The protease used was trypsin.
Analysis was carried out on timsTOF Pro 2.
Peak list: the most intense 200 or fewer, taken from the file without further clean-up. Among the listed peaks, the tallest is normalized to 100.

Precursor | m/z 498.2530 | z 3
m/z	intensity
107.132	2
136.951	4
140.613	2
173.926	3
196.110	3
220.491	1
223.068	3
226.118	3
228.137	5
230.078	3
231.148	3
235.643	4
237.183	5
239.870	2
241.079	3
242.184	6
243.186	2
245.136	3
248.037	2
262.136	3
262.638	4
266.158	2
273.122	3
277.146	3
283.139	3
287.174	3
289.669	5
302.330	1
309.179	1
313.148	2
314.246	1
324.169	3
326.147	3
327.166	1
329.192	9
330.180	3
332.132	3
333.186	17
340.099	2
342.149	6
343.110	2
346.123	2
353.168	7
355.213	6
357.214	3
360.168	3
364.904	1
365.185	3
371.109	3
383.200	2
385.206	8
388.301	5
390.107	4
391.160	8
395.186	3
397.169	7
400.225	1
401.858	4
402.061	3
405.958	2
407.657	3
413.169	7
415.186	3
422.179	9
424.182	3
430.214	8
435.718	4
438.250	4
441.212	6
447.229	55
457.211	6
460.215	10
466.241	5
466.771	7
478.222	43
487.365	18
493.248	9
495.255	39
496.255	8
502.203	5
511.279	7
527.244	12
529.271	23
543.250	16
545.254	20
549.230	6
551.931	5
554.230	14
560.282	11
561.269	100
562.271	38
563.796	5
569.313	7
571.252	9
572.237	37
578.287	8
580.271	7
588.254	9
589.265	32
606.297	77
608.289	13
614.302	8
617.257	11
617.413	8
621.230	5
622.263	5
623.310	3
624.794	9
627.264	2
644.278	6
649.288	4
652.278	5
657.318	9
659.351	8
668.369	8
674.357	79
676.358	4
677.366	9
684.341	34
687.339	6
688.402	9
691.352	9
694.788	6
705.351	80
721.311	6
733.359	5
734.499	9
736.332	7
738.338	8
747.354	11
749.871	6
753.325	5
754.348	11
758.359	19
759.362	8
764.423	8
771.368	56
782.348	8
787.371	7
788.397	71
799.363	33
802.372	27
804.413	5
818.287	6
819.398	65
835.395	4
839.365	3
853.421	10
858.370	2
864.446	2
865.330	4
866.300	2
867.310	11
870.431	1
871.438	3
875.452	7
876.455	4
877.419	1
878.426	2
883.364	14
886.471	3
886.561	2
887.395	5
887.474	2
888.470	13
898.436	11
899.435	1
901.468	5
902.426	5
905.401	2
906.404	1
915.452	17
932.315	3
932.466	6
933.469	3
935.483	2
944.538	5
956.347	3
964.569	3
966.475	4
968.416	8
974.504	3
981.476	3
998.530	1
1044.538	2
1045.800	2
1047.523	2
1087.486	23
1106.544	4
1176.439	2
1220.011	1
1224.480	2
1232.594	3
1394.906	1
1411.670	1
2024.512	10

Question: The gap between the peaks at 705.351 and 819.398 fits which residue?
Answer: The step is 114.047; asparagine (N) has residue mass 114.043 and matches it.

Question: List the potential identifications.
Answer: KSDFQVNLNNASR, probability 0.99

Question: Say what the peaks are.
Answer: y5 561.269 | b6 705.351 | y6 674.357 | b5 606.297 | y7 788.397 | b7 819.398 | y7-17 771.368 | y4 447.229 | b4 478.222 | y5+i 562.271 | b5-17 589.265 | b7-17 802.372 | b8-17 915.452 | y3 333.186 | y5-18 543.250 | b4-18 460.215 | y6-17 657.318 | a5 578.287 | int. DFQ 391.160 | b6-18 687.339 | b8 932.466 | y8-17(2+) 435.718 | b8+i 933.469 | b3-18 313.148 | y8-17 870.431

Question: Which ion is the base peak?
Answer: Peak m/z 561.269 -> y5: the last 5 residues (NNASR), charge 1+.

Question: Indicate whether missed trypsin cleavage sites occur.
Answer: 1 skipped, after K1.

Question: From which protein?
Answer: Catenin delta-1 (CTNND1, O60716), residues 846 to 858.

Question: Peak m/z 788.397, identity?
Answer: m/z 788.397: y7, the last 7 residues (NLNNASR), charge 1+.